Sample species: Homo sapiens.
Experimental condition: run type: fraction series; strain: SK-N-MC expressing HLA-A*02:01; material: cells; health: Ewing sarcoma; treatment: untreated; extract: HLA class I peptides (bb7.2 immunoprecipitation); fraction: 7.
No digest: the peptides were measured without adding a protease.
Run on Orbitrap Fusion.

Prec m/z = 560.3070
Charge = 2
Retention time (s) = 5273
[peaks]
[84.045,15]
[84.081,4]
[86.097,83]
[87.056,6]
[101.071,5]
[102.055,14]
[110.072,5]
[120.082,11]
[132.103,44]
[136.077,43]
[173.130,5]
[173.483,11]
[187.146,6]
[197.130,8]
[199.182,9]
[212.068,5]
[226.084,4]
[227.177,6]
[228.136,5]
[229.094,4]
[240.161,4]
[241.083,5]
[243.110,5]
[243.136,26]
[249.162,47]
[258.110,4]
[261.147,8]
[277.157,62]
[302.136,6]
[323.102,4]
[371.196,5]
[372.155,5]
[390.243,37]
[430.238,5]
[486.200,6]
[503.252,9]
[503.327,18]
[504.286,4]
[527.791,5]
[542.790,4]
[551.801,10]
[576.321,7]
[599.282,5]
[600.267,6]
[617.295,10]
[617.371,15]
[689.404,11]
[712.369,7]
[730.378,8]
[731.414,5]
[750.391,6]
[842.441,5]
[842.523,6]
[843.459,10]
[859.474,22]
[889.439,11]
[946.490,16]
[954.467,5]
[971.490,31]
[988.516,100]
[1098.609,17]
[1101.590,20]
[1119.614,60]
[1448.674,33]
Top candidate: YLLLNNQEL
Match confidence: 99%
Formula: C51H82N12O16
Calculated mass: 1118.5972 Da
Share of listed intensity explained: 77%
Backbone bonds with an ion: 7 of 8
Protein: Short transient receptor potential channel 4-associated protein (TRPC4AP, Q8TEL6)
Species: Homo sapiens
Stretches of unproven order: Y1-L2
Fragment assignments: {"132.103": "y_1", "261.147": "y_2", "503.252": "y_4", "617.295": "y_5", "730.378": "y_6", "843.459": "y_7", "277.157": "b_2", "390.243": "b_3", "503.327": "b_4", "617.371": "b_5", "731.414": "b_6", "859.474": "b_7", "988.516": "b_8", "243.136": "y_2-H2O", "371.196": "y_3-H2O", "599.282": "y_5-H2O", "600.267": "y_5-NH3", "712.369": "y_6-H2O", "842.441": "b_7-NH3", "971.490": "b_8-NH3", "249.162": "a_2", "551.801": "p-NH3^2", "1119.614": "p", "199.182": "internal LL-CO", "227.177": "internal LL", "228.136": "internal LN", "229.094": "internal NN", "243.110": "internal NQ", "258.110": "internal QE", "372.155": "internal NQE", "486.200": "internal NNQE", "84.045": "imm(E-H2O)", "86.097": "imm(L/I)", "87.056": "imm(N)", "101.071": "imm(Q)", "102.055": "imm(E)", "136.077": "imm(Y)"}